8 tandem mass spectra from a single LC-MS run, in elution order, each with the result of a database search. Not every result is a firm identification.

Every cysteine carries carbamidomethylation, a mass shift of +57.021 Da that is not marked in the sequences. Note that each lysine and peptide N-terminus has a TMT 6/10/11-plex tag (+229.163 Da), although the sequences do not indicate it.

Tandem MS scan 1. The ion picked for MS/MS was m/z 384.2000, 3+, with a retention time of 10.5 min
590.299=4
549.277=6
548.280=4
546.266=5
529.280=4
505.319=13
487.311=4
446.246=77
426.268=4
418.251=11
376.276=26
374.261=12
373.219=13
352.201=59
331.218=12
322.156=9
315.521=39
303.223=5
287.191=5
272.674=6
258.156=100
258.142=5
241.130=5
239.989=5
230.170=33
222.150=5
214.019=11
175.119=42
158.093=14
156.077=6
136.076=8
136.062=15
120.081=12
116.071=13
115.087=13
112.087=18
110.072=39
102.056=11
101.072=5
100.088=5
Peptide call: none found

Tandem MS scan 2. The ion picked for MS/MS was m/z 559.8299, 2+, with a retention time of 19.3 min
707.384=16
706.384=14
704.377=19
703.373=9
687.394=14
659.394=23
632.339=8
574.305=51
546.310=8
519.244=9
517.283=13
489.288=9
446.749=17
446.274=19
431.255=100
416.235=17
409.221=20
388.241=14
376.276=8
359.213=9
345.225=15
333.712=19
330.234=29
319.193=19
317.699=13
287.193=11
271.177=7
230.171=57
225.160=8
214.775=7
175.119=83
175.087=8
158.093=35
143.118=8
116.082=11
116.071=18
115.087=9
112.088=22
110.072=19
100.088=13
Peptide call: no reliable match

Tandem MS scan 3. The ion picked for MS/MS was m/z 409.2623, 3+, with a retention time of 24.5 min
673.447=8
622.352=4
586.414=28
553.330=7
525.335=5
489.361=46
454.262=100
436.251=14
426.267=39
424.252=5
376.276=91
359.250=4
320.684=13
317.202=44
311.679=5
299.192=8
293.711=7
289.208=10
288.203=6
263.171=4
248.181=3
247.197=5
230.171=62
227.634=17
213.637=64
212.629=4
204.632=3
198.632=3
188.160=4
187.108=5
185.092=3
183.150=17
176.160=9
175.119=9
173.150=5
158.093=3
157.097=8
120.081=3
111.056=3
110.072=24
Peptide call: SHVSPIK [fairly confident, 85%]; something unlisted [doubtful, 15%]
Peak assignments:
673.447=8 <y4>
622.352=4 <b4-H2O>
586.414=28 <y3>
553.330=7 <b3>
525.335=5 <a3>
489.361=46 <y2>
454.262=100 <b2>
436.251=14 <b2-H2O>
426.267=39 <a2>
424.252=5 <?>
376.276=91 <y1>
359.250=4 <y1-NH3>
320.684=13 <b4++>
317.202=44 <b1>
311.679=5 <b4-H2O++>
299.192=8 <?>
293.711=7 <y3++>
289.208=10 <a1>
288.203=6 <?>
263.171=4 <?>
248.181=3 <?>
247.197=5 <?>
230.171=62 <tag ion>
227.634=17 <b2++>
213.637=64 <?>
212.629=4 <?>
204.632=3 <?>
198.632=3 <?>
188.160=4 <?>
187.108=5 <internal VS>
185.092=3 <internal SP>
183.150=17 <?>
176.160=9 <?>
175.119=9 <?>
173.150=5 <?>
158.093=3 <?>
157.097=8 <internal SP-CO>
120.081=3 <?>
111.056=3 <?>
110.072=24 <imm H>

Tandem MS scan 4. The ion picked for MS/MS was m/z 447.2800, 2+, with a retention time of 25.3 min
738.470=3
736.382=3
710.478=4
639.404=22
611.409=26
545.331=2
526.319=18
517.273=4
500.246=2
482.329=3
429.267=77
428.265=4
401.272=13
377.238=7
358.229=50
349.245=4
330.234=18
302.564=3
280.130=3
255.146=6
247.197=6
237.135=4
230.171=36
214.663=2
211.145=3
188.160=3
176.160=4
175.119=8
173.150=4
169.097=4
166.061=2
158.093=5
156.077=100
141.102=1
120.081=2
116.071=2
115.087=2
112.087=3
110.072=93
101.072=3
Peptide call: not identified

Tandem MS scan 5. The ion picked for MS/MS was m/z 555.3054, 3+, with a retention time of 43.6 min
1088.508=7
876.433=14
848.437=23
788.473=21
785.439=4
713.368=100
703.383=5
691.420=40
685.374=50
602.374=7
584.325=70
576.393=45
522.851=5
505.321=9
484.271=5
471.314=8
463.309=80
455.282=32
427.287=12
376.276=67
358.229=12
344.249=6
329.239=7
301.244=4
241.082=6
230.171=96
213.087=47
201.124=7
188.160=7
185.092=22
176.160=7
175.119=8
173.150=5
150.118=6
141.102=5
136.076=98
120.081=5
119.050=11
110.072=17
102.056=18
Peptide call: unknown

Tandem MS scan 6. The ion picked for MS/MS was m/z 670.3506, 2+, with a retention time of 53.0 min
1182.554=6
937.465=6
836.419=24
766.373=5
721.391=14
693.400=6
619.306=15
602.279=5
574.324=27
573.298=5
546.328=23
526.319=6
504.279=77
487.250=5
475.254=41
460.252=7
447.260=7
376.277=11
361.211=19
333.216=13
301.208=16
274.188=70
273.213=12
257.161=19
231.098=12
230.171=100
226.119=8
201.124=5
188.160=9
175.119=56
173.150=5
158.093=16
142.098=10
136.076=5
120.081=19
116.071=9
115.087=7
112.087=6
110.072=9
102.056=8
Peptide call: MFNVESVER [leaning, 65%]; something unlisted [doubtful, 35%]
Peak assignments:
1182.554=6 <?>
937.465=6 <b6>
836.419=24 <?>
766.373=5 <?>
721.391=14 <b4>
693.400=6 <a4>
619.306=15 <y5>
602.279=5 <y5-NH3>
574.324=27 <?>
573.298=5 <?>
546.328=23 <?>
526.319=6 <?>
504.279=77 <?>
487.250=5 <?>
475.254=41 <?>
460.252=7 <?>
447.260=7 <?>
376.277=11 <?>
361.211=19 <b1>
333.216=13 <a1>
301.208=16 <?>
274.188=70 <?>
273.213=12 <?>
257.161=19 <?>
231.098=12 <?>
230.171=100 <tag ion>
226.119=8 <?>
201.124=5 <?>
188.160=9 <?>
175.119=56 <y1>
173.150=5 <?>
158.093=16 <y1-NH3>
142.098=10 <?>
136.076=5 <?>
120.081=19 <imm F>
116.071=9 <?>
115.087=7 <?>
112.087=6 <imm R-NH3>
110.072=9 <?>
102.056=8 <imm E>

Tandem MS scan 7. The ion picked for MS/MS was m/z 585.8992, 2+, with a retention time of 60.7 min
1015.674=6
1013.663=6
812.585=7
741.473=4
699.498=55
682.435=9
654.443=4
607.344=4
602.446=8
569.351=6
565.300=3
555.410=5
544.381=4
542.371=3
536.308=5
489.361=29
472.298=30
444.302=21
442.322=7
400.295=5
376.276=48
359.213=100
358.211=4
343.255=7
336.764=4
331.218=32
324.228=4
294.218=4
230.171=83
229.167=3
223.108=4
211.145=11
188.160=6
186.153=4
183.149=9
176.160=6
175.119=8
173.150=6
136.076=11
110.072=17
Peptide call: unassigned

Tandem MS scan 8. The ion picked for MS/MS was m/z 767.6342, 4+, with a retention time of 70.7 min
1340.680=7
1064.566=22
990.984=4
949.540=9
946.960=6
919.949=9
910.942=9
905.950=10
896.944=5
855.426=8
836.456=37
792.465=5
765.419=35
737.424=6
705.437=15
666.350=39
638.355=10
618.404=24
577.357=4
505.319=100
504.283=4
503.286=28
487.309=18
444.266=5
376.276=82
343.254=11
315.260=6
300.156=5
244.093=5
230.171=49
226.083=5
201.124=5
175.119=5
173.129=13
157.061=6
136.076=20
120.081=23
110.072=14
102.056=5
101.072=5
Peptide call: unassigned

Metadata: Sample: Mus musculus. The sample: material: skeletal muscle. Proteins were subjected to digestion with trypsin. MS instrument: Q Exactive HF.